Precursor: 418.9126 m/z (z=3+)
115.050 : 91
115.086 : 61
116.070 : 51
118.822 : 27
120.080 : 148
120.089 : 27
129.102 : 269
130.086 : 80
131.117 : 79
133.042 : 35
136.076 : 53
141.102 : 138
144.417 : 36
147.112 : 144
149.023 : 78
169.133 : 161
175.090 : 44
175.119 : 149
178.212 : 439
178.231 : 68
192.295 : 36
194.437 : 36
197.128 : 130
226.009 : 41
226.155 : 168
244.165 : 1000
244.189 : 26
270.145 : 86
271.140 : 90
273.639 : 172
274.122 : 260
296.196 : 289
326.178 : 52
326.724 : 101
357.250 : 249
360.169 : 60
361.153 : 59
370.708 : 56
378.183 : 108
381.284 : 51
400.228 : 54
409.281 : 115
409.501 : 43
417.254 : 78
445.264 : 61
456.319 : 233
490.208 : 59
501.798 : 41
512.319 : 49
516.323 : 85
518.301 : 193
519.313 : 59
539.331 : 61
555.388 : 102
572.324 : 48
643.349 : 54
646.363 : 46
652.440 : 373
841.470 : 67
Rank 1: IC[Carbamidomethyl]SK[GG]PVVLPK [almost certain, 99%]
PTMs: carbamidomethylation on C2 and a diglycine remnant of ubiquitin on K4
Molecular formula: C56H99N15O15S
Monoisotopic mass: 1253.7166 Da
Precursor mass error: -0.5 ppm
Bond coverage: 8 of 9
Protein match: DNA-dependent protein kinase catalytic subunit (PRKDC, P78527)
Location: 490-499
Residues the ladder does not order: I1-C2
Marked peaks: y1 147.112; y2 244.165; y3 357.250; y4 456.319; y5 555.388; y6 652.440; y6++ 326.724; b2 274.122; b3 361.153; y1-H2O 129.102; y1-NH3 130.086; y2-H2O 226.155; int(PVV) 296.196; int(PVVL) 409.281; int(C[Carbamidomethyl]SK[GG]) 490.208; immonium C(cam) 133.042

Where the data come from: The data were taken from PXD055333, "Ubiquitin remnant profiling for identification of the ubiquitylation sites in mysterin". The sample derives from Homo sapiens. Recorded for this sample: strain: HEK293T; material: cells; extract: K-ε-GG ubiquitin remnant peptide enrichment. Protease used: trypsin. Fragmentation: HCD; instrument: Orbitrap Fusion Lumos.